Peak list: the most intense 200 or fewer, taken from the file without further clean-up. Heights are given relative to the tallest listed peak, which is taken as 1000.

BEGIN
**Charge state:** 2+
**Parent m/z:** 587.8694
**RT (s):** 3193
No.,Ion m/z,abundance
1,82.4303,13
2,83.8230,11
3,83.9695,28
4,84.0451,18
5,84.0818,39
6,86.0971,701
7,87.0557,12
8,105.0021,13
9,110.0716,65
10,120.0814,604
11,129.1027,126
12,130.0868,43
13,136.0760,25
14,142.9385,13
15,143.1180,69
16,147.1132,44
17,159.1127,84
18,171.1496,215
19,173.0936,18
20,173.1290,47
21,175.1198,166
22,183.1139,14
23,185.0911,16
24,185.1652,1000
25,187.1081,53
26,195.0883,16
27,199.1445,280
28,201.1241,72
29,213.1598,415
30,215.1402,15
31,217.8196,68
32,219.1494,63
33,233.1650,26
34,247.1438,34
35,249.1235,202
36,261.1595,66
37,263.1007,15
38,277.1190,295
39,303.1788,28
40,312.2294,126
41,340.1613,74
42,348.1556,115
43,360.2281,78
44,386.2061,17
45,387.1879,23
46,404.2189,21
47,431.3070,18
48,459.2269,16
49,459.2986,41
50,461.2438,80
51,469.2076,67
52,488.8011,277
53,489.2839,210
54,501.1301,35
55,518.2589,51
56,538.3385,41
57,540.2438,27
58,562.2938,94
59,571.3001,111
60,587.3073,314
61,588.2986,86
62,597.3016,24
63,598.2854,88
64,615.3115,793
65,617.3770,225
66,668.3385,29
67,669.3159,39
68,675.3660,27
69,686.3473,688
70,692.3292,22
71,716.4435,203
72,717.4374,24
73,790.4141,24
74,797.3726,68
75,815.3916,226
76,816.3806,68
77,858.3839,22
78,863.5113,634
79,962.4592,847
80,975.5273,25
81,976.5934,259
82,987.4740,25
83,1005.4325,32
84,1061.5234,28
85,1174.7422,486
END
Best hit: VVIFVKSVQR (prob. 99%)
PTMs: none
Share of listed intensity explained: 39%
Bonds covered: 8 of 9
Stretches of unproven order: S7-V8
Peak annotations: 84.0451 is imm Q-NH3, 84.0818 is imm K-NH3, 86.0971 is imm L/I, 120.0814 is imm F, 171.1496 is a2, 175.1198 is y1, 199.1445 is b2, 303.1788 is y2, 312.2294 is b3, 431.3070 is a4, 459.2986 is b4, 488.8011 is y8(2+), 489.2839 is y4, 538.3385 is y9(2+), 617.3770 is y5, 716.4435 is y6, 863.5113 is y7, 976.5934 is y8, 1174.7422 is p
Likely co-fragmented peptide: LVFEAPNQEK/2 at m/z 587.81, with 147.1132 is y1, 213.1598 is b2, 360.2281 is b3, 404.2189 is y3, 518.2589 is y4, 615.3115 is y5, 686.3473 is y6, 815.3916 is y7, 962.4592 is y8, 1061.5234 is y9

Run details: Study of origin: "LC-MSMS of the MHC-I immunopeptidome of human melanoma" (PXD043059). Sample source (organism): Homo sapiens. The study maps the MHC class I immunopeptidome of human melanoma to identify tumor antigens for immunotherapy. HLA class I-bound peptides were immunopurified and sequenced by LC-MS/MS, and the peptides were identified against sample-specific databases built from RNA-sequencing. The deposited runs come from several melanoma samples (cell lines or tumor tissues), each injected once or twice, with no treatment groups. Conditions of this sample: extract: MHC class I immunoprecipitated peptides. No protease was added before measurement. Tandem mass spectra were obtained on orbitrap.